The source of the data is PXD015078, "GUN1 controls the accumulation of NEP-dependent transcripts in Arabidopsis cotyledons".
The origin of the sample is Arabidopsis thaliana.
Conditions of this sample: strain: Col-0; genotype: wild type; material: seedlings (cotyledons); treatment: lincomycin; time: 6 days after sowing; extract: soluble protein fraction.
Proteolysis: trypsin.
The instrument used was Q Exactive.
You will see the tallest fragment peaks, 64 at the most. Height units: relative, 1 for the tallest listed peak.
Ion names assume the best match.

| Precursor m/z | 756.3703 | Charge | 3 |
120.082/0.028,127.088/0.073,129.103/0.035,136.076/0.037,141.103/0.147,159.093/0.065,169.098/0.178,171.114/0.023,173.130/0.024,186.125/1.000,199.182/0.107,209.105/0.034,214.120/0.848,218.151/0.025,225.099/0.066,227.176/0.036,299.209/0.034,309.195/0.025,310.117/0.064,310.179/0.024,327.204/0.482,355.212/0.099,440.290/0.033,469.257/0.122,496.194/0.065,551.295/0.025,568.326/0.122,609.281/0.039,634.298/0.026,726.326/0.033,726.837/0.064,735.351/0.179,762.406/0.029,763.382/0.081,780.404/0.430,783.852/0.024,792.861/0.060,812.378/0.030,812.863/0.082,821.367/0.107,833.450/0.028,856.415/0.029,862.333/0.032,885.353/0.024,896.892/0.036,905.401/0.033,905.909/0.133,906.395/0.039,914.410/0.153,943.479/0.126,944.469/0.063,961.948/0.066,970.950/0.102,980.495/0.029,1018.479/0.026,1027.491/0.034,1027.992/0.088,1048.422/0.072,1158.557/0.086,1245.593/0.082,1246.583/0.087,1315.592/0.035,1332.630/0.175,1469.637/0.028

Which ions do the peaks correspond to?
218.15 [y2 +AK], 355.21 [y3 +H], 469.26 [y4 +N], 568.33 [y5 +V], 780.40 [y7 +PD], 943.48 [y8 +Y], 1158.56 [y10 +SQ], 1245.59 [y11 +S], 1332.63 [y12 +S], 735.35 [y13²⁺ +H], 792.86 [y14²⁺ +N(+0.98)], 821.37 [y15²⁺ +G], 914.41 [y16²⁺ +W], 970.95 [y17²⁺ +I], 1027.49 [y18²⁺ +I], 214.12 [b2 +NV], 327.20 [b3 +I], 440.29 [b4 +I], 129.10 [y1-H2O], 551.30 [y5-NH3], 762.41 [y7-H2O], 763.38 [y7-NH3], 1315.59 [y12-NH3], 726.33 [y13-H2O²⁺], 726.84 [y13-NH3²⁺], 783.85 [y14-H2O²⁺], 812.38 [y15-H2O²⁺], 812.86 [y15-NH3²⁺], 905.40 [y16-H2O²⁺], 905.91 [y16-NH3²⁺], 961.95 [y17-H2O²⁺], 1018.48 [y18-H2O²⁺], 309.20 [b3-H2O], 310.18 [b3-NH3], 186.13 [a2], 299.21 [a3], 199.18 [int(II-CO)], 209.11 [int(HA)], 225.10 [int(HS)], 227.18 [int(II)], 310.12 [int(GN(+0.98)H)], 496.19 [int(WGN(+0.98)H)], 634.30 [int(PDVNHA)], 136.08 [immonium Y], 159.09 [immonium W]

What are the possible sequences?
- NVIIWGN(+0.98)HSSSQYPDVNHAK - 99%

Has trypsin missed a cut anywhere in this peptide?
No, none.

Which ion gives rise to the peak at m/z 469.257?
The ion y4 accounts for m/z 469.257: the last 4 residues (NHAK), charge 1+.

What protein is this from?
Malate dehydrogenase 1, cytoplasmic (MDH1, P93819), residues 181 to 200; number of other genes with the same peptide: 3.

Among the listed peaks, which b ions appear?
b2, b3 and b4.